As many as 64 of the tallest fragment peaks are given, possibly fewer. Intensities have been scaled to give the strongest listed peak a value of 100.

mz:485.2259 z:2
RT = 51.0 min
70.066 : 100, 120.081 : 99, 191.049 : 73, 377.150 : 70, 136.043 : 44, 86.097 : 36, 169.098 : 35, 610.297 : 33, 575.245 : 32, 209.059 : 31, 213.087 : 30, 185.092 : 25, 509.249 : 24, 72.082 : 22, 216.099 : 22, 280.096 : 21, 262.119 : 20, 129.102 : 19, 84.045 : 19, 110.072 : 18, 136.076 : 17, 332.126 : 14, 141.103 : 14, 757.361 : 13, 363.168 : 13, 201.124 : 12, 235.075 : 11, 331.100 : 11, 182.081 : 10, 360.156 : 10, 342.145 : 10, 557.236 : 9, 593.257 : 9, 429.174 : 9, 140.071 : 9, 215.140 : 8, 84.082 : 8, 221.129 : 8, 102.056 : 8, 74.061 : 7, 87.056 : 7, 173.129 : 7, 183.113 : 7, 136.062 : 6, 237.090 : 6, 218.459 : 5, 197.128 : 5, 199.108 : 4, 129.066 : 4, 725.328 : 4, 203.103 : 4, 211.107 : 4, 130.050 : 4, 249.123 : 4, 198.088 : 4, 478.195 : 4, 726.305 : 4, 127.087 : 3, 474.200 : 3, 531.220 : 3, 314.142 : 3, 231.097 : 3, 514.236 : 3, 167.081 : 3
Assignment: DPFTGGGRY
Confidence in the match: secure
Formula: C43H60N12O14
Intensity explained: 42%
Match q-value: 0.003
Taxon: Homo sapiens
Order not fixed by the main ion series: D1-P2, G7-R8
Fragment ions:
70.066: immonium P
74.061: immonium T
120.081: immonium F
136.076: immonium Y
182.081: y1
185.092: a2
198.088: int TGG-H2O
213.087: b2
216.099: int TGG
342.145: b3-H2O
360.156: b3
363.168: int FTGG
509.249: y5
557.236: b6-H2O
575.245: b6
610.297: y6
757.361: y7

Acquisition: Derived from Homo sapiens. Protease treatment was omitted before the peptides were measured. The instrument in this experiment was orbitrap.